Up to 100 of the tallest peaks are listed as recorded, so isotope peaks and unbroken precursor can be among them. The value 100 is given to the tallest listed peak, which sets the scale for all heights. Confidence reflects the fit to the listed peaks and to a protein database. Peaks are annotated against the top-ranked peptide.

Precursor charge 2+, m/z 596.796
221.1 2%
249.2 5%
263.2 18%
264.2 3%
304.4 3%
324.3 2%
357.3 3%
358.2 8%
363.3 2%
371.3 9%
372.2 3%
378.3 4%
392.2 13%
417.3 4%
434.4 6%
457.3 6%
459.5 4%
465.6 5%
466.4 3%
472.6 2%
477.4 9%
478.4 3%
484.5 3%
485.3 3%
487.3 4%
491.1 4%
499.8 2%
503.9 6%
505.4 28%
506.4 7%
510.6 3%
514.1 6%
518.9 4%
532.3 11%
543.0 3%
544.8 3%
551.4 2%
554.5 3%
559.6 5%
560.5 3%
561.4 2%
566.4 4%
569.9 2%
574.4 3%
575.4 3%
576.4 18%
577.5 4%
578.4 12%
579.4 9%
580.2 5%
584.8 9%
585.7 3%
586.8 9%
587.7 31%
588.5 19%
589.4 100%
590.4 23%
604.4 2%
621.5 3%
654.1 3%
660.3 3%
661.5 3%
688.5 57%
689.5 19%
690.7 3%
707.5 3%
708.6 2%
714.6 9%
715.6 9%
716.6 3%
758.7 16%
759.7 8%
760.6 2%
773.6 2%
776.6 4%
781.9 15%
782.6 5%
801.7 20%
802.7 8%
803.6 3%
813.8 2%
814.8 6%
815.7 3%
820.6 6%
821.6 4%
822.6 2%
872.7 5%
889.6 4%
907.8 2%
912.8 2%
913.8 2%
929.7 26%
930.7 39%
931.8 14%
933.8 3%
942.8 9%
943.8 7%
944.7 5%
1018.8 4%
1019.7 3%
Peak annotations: 589.4 is y_5 | 688.5 is y_6 | 930.7 is y_8 | 587.7 is p-H2O 2+ | 505.4 is b_4 | 590.4 is y_5 iso1 | 801.7 is y_7 | 689.5 is y_6 iso1 | 576.4 is a_5 | 263.2 is b_2 | 931.8 is y_8 iso1 | 392.2 is b_3 | 532.3 is y_4 | 477.4 is a_4 | 802.7 is y_7 iso1 | 506.4 is b_4 iso1 | 417.3 is y_3 | 487.3 is b_4-H2O | 304.4 is y_2 | 604.4 is b_5
Candidates, best first: {"FDELVGDLER": "almost certain, 99%"}
Mods: none | Elemental formula: C52H81N13O19 | Monoisotopic mass: 1191.5772 Da | Bonds covered: 7 of 9 | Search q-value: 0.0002

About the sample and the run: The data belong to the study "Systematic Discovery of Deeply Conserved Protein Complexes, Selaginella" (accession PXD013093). The sample is from Selaginella moellendorffii. Sample conditions: run type: fraction series; material: green tissue; extract: native protein extract, size exclusion chromatography; fraction: SEC fraction 03. Proteolysis was carried out with trypsin. Instrument: Orbitrap Fusion Lumos. MS2 resolution: low (0.5 m/z tolerance).